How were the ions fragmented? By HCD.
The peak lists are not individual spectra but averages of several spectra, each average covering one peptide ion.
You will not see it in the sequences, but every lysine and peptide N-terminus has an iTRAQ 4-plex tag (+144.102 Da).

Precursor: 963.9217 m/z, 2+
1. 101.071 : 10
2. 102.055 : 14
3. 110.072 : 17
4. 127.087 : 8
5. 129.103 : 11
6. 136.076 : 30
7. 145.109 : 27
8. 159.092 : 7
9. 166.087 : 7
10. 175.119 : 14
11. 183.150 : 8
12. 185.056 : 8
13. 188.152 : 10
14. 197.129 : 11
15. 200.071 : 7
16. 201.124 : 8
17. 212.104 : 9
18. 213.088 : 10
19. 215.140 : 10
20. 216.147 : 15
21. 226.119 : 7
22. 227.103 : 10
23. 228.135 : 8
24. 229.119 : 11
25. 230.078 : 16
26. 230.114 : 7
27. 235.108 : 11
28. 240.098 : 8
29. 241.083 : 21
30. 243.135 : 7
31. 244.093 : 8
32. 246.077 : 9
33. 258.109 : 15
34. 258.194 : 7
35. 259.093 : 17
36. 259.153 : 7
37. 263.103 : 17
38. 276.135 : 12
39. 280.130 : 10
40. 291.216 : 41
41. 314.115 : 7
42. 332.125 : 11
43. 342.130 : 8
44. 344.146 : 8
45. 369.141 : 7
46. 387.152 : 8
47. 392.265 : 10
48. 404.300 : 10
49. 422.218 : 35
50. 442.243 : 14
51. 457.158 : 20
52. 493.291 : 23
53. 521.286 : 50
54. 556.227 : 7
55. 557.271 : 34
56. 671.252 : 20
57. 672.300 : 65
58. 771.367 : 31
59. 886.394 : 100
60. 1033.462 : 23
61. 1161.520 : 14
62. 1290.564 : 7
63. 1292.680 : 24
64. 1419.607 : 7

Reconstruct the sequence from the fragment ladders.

With a charge of 2+, the precursor at m/z 963.9217 amounts to 1925.829 Da as a neutral molecule.

Stepping through the b ions from the N-terminus, beginning from a proton (1.007):
b1 216.147: +215.140 = A with the terminal +144.10
b3 442.243: +226.096 = a gap (could be E + P, in either order)
b4 557.271: +115.028 = D
b5 672.300: +115.029 = D
b6 771.367: +99.067 = V
b7 886.394: +115.027 = D
b8 1033.462: +147.068 = F
b9 1161.520: +128.058 = Q
b10 1290.564: +129.044 = E
b11 1419.607: +129.043 = E
Last b ion to MH+ minus water: 489.22 = a gap (residues unknown)

These singly charged ions give only part of the sequence: A[226.096 Da]DDVDFQEE[489.22 Da].

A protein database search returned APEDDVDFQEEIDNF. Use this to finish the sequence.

226.096 = PE (calculated 226.095)
489.22 = IDNF (calculated 489.222)
Total: 1925.829 Da calculated, 1925.829 Da from the precursor.

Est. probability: 0.99
Fragment assignments: {"y1": 166.087, "y2": 280.130, "b1": 216.147, "b3": 442.243, "b4": 557.271, "b5": 672.300, "b6": 771.367, "b7": 886.394, "b8": 1033.462, "b9": 1161.520, "b10": 1290.564, "b11": 1419.607, "y2-NH3": 263.103, "a1": 188.152, "PED internal": 342.130, "QEE-H2O internal": 369.141, "QEE internal": 387.152, "PEDD internal": 457.158, "PEDDV internal": 556.227, "PEDDVD internal": 671.252, "imm Q": 101.071, "imm E": 102.055, "whole tag": 145.109}